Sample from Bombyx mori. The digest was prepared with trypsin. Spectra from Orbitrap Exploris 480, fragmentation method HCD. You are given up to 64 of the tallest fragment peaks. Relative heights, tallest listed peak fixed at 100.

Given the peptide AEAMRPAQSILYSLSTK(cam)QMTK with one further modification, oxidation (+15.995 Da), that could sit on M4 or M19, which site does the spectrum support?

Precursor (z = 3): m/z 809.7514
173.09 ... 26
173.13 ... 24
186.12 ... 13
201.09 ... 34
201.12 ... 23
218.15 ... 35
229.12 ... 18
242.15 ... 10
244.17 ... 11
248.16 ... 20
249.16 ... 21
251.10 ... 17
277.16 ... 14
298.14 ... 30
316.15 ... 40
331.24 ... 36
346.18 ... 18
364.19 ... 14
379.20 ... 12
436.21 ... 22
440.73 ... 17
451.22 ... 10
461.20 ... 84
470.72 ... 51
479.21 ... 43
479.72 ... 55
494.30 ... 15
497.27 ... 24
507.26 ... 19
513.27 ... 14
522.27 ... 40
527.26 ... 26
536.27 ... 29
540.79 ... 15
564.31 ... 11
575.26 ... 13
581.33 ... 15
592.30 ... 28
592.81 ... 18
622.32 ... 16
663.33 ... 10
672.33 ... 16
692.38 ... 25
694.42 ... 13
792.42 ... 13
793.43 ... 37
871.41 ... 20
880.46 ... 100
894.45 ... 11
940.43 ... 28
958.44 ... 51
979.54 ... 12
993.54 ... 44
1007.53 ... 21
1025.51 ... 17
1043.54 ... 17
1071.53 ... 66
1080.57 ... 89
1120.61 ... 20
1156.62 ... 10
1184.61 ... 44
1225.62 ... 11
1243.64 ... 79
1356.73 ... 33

site: M4 | peptide: AEAM(ox)RPAQSILYSLSTK(cam)QMTK. Ion(s) y7 at 880.46, y9 at 1080.57 and y10 at 1243.64: match for M4, no match for M19.

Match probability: 90%
Annotated peaks:
* 173.09 = a2
* 173.13 = internal-SI-CO
* 201.09 = b2
* 201.12 = internal-SI
* 248.16 = y2
* 249.16 = internal-LY-CO
* 251.10 = internal-YS
* 277.16 = internal-LY
* 346.18 = internal-LYS-H2O
* 364.19 = internal-LYS
* 379.20 = y3
* 436.21 = b8^2+
* 440.73 = y7^2+
* 451.22 = internal-YSLS
* 470.72 = b9-H2O^2+
* 479.72 = b9^2+
* 497.27 = y8^2+
* 507.26 = y4
* 527.26 = b10-H2O^2+
* 536.27 = b10^2+
* 540.79 = y9^2+
* 575.26 = b5
* 592.81 = b11^2+
* 622.32 = y10^2+
* 692.38 = y5
* 793.43 = y6
* 871.41 = b8
* 880.46 = y7
* 894.45 = b9-CH4SO
* 940.43 = b9-H2O
* 958.44 = b9
* 993.54 = y8
* 1007.53 = b10-CH4SO
* 1043.54 = a10
* 1071.53 = b10
* 1080.57 = y9
* 1120.61 = b11-CH4SO
* 1156.62 = a11
* 1184.61 = b11
* 1225.62 = y10-H2O
* 1243.64 = y10
* 1356.73 = y11